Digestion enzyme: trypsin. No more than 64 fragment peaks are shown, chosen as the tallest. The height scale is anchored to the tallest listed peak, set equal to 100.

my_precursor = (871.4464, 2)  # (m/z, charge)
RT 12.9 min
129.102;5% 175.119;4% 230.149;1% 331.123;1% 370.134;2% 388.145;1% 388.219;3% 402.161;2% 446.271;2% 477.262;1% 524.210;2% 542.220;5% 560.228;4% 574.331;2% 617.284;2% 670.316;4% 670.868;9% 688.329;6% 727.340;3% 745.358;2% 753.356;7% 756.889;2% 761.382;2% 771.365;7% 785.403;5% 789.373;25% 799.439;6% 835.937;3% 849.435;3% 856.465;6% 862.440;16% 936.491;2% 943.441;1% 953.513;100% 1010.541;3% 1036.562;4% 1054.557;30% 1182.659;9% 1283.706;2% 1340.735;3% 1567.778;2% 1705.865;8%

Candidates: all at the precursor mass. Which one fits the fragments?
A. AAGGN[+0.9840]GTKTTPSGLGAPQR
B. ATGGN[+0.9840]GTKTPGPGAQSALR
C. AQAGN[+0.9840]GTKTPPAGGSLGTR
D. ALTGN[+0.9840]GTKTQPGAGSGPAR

B fits best. Per candidate, the matched b and y ions number 3 for A, 21 for B, 4 for C and 3 for D.

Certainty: 0.95
Assignments: 175.119 = y1 | 230.149 = int. TK | 331.123 = int. TGGN[+0.9840] | 388.219 = int. GTKT | 402.161 = b5 | 446.271 = y4 | 477.262 = y10++ | 542.220 = b7-H2O | 560.228 = b7 | 574.331 = y5 | 670.316 = b8-H2O | 670.868 = y14++ | 688.329 = b8 | 756.889 = y16++ | 761.382 = a9 | 771.365 = b9-H2O | 785.403 = y17++ | 789.373 = b9 | 799.439 = y8 | 835.937 = y18++ | 856.465 = y9 | 862.440 = precursor-H2O++ | 936.491 = y10-NH3 | 943.441 = b11 | 953.513 = y10 | 1036.562 = y11-H2O | 1054.557 = y11 | 1182.659 = y12 | 1283.706 = y13 | 1340.735 = y14 | 1567.778 = b18